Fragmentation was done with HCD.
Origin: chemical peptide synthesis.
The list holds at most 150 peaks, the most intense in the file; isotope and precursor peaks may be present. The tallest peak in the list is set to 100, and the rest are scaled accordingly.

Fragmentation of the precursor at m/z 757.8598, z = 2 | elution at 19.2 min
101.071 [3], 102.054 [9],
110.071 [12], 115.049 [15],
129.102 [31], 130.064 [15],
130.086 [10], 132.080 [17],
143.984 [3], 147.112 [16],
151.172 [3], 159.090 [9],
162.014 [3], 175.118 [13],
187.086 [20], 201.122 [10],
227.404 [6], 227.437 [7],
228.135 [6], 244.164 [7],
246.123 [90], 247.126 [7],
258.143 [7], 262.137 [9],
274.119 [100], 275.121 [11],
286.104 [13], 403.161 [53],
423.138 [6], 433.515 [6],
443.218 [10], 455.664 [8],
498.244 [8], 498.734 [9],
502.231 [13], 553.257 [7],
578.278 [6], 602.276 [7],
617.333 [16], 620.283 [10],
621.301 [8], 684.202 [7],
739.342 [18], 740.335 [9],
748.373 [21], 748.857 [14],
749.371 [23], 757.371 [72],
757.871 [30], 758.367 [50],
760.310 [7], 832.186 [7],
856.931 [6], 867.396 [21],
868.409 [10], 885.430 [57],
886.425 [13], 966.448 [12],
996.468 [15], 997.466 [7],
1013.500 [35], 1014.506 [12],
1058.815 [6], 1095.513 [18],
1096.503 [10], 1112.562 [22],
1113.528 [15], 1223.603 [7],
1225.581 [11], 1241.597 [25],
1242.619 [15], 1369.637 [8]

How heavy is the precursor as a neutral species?
Multiplying (m/z − 1.00728) by 2 gives a neutral mass of 1513.705 Da.

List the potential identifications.
SWEVQHMRQADK - confident, 99%

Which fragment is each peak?
101.071 [immonium Q], 102.054 [immonium E], 110.071 [immonium H], 129.102 [y_1-18], 130.086 [y_1-17], 147.112 [y_1], 159.090 [immonium W], 228.135 [int VQ], 246.123 [a_2], 247.126 [a_2 isotope], 262.137 [y_2], 274.119 [b_2], 275.121 [b_2 isotope], 403.161 [b_3], 443.218 [y_7^2+], 498.244 [y_8-18^2+], 498.734 [y_8-17^2+], 502.231 [b_4], 617.333 [y_5], 621.301 [y_10^2+], 748.373 [y_6], 748.857 [precursor-18^2+], 885.430 [y_7], 886.425 [y_7 isotope], 996.468 [y_8-17], 997.466 [y_8-17 isotope], 1013.500 [y_8], 1014.506 [y_8 isotope], 1095.513 [y_9-17], 1112.562 [y_9], 1223.603 [y_10-18], 1241.597 [y_10]

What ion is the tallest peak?
The m/z 274.119 peak is b_2, meaning the first 2 residues (SW), charge 1+.

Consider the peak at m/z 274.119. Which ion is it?
The peak at m/z 274.119 is the ion b_2, which here means the first 2 residues (SW), charge 1+.